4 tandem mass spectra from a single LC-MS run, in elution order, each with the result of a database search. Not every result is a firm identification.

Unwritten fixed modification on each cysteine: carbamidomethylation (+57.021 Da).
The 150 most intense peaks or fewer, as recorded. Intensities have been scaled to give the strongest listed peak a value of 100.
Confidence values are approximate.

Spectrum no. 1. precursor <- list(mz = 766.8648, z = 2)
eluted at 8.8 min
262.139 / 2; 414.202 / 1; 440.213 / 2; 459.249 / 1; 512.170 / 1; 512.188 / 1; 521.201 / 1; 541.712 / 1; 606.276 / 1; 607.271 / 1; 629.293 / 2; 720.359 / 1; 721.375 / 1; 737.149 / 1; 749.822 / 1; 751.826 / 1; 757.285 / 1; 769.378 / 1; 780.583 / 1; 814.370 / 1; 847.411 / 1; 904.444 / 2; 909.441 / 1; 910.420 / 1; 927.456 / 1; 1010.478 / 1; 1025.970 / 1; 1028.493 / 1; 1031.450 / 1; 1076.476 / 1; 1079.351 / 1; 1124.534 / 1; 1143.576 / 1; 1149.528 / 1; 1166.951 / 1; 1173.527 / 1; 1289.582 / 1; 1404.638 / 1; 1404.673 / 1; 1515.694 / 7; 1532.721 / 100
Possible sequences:
* KDVNGDGQITNEDK (prob. 0.90)
Taxon: Flavobacterium johnsoniae | Neutral mass: 1531.715 Da
Peaks accounted for:
- 262.139: y2+
- 440.213: b4-NH3+
- 606.276: y5+
- 629.293: b6+
- 814.370: b8+
- 847.411: y7+
- 904.444: y8+
- 909.441: b9-H2O+
- 910.420: b9-NH3+
- 927.456: b9+
- 1010.478: b10-H2O+
- 1028.493: b10+
- 1076.476: y10+
- 1124.534: b11-H2O+
- 1173.527: y11-NH3+
- 1289.582: y12+
- 1404.638: y13+
- 1532.721: parent+

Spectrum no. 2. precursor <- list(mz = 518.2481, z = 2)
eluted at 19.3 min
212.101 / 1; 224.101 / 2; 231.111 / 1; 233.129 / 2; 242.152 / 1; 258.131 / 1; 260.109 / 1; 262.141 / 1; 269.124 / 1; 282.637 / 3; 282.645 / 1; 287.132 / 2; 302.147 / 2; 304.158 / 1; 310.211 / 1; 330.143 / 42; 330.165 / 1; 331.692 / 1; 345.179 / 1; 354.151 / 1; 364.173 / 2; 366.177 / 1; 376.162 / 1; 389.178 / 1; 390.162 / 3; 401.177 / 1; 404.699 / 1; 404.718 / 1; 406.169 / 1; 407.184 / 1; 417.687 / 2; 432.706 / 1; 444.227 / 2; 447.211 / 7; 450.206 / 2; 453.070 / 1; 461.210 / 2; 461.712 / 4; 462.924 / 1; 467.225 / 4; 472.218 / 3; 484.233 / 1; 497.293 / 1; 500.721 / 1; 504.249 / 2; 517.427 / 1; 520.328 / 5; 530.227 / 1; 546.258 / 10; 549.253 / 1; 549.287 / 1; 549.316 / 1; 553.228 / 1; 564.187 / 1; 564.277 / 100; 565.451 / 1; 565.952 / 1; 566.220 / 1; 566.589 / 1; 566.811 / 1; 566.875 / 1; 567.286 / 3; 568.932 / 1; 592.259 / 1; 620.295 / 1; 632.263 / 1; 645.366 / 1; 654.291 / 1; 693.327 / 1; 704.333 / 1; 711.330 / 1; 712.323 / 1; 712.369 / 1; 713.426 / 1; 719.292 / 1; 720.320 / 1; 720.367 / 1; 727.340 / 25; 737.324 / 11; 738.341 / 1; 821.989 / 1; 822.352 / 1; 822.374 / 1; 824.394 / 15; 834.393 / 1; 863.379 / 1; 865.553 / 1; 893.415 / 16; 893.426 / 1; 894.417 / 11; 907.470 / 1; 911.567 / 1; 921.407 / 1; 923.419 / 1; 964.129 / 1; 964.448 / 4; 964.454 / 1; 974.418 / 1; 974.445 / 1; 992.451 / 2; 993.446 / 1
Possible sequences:
* AAS[Dehydrated]PYPYER (prob. 0.90)
Taxon: Flavobacterium johnsoniae | Neutral mass: 1034.482 Da
Peaks accounted for:
- 212.101: b3+
- 282.645: y4++
- 287.132: y2-NH3+
- 304.158: y2+
- 330.143: int. S[Dehydrated]PY
- 364.173: y5++
- 444.227: a5+
- 447.211: y7++
- 467.225: y3+
- 472.218: b5+
- 553.228: int. YPYE
- 564.277: y4+
- 727.340: y5+
- 824.394: y6+
- 893.415: y7+
- 894.417: y7+ M+1
- 964.448: y8+

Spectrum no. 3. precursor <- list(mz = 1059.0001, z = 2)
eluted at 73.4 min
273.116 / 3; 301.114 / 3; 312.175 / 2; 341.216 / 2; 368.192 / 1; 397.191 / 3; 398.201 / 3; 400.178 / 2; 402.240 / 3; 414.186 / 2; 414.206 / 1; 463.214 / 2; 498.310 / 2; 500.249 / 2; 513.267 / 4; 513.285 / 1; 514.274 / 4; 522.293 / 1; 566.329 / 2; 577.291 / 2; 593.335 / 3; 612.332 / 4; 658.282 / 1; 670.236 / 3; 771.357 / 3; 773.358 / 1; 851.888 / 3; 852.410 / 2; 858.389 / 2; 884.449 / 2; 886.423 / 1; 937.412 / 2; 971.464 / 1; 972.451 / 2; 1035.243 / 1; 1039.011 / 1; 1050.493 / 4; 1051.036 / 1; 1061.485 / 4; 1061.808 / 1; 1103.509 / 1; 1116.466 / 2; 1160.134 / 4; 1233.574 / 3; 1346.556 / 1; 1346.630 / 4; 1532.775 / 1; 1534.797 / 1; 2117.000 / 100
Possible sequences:
* N[Deamidated]GQIVVGNTMMLSLACDHR (prob. 0.90)
* NGQ[Deamidated]IVVGNTMMLSLACDHR (prob. 0.05)
These differ only in where the modification sits.
Neutral mass: 2115.986 Da
Peaks accounted for (first sequence):
- 273.116: a3+
- 301.114: b3+
- 312.175: y2+
- 414.206: b4+
- 513.267: b5+
- 612.332: b6+
- 658.282: y5+
- 771.357: y6+
- 852.410: y15++
- 858.389: y7+
- 884.449: b9+
- 971.464: y8+
- 1050.493: parent-NH3++
- 1233.574: y10+
- 1346.630: b13+
- 2117.000: parent+

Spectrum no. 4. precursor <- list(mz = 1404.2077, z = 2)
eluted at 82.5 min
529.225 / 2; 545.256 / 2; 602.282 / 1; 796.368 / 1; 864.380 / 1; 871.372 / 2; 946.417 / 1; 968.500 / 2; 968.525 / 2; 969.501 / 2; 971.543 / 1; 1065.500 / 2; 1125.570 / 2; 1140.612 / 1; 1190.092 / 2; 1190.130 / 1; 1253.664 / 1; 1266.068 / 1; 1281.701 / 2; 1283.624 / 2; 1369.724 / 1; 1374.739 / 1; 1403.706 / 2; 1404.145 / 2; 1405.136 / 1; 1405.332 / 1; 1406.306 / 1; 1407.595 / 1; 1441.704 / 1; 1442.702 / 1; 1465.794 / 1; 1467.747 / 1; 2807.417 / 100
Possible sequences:
* GTASLN[Deamidated]GTQDPLWVLDGLPLEGNDVPK (prob. 0.55)
Neutral mass: 2806.401 Da
Peaks accounted for:
- 545.256: b6+
- 602.282: b7+
- 946.417: b10+
- 968.500: y9+
- 969.501: y9+ M+1
- 1441.704: b14+
- 1442.702: b14+ M+1
- 1465.794: y14+
- 2807.417: parent+

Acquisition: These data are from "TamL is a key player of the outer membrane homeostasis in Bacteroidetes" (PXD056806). Organism: Flavobacterium johnsoniae. Experimental condition: medium: CYE medium. The proteins had been digested by trypsin. The experiment used timsTOF Pro as its mass spectrometer.